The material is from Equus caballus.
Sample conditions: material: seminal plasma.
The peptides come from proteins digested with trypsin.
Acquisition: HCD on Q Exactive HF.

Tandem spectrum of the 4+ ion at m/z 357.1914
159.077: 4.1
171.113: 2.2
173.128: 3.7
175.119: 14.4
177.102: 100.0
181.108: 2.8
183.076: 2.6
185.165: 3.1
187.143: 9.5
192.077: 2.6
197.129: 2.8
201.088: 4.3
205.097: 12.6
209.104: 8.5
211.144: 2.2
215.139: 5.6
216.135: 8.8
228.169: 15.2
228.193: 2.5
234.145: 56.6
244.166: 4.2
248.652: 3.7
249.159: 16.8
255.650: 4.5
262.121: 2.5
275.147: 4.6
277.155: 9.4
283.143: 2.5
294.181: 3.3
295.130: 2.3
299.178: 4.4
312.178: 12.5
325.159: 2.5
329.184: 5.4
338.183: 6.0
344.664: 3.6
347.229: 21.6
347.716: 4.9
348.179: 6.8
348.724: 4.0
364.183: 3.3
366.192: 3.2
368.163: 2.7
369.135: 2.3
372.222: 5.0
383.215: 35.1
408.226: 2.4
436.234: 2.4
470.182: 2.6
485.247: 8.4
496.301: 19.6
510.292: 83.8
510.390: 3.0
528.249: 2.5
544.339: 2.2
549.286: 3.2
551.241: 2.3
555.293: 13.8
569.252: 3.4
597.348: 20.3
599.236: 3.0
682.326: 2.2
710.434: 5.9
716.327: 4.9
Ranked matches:
- FAHC[Carbamidomethyl]TVLTIAHR, probability 0.99
Modifications: carbamidomethylation on C4
Precursor error: +1.3 ppm
Intensity explained: 21%
Bonds covered: 6 of 11
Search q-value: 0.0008
Protein: Multidrug resistance-associated protein 4 (ABCC4, F6S0U9)
Observed mass: 1424.736 Da
Order not shown by the fragments: F1-V6
Peak identities:
| m/z | ion |
|---|---|
| 175.12 | y1 |
| 248.65 | y4²⁺ |
| 299.18 | y5²⁺ |
| 312.18 | y2 |
| 366.19 | y3-NH3 |
| 369.14 | AHC[Carbamidomethyl] internal |
| 383.22 | y3 |
| 470.18 | AHC[Carbamidomethyl]T internal |
| 496.30 | y4 |
| 597.35 | y5 |
| 599.24 | b5-H2O |
| 710.43 | y6 |
| 716.33 | b6 |